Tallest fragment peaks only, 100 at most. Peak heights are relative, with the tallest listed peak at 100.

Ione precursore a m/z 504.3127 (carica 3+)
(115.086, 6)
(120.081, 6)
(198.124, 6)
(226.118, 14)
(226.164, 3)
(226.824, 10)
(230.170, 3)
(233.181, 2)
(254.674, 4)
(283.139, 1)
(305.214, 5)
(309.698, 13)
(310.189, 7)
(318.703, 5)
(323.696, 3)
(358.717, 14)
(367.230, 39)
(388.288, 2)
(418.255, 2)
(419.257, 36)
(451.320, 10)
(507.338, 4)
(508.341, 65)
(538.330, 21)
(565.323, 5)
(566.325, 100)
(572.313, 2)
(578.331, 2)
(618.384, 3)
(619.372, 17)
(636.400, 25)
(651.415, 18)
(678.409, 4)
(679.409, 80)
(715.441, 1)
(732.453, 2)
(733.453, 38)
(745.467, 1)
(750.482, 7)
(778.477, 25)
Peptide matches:
- [TMTpro]-NFLVPQGK[TMTpro] | confident
Formula: C58[13C]14H117N13[15N]4O17; Calculated mass: 1509.9164 Da; Explained intensity: 90%; Cleavages seen: 7 of 7; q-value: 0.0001; Measured neutral mass: 1509.916 Da
Fragment matches: F immonium at 120.081 | int. PQ-CO at 198.124 | int. PQ at 226.118 | y1(2+) at 226.164 | y2(2+) at 254.674 | int. PQG at 283.139 | whole tag at 305.214 | y3-NH3(2+) at 310.189 | y3(2+) at 318.703 | y4-NH3(2+) at 358.717 | y4(2+) at 367.230 | b1 at 419.257 | y1 at 451.320 | y2 at 508.341 | a2 at 538.330 | b2 at 566.325 | y3-H2O at 618.384 | y3-NH3 at 619.372 | y3 at 636.400 | a3 at 651.415 | b3 at 679.409 | y4-H2O at 715.441 | y4 at 733.453 | a4 at 750.482 | b4 at 778.477

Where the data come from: For digestion, trypsin was used. Source instrument: Orbitrap Fusion Lumos.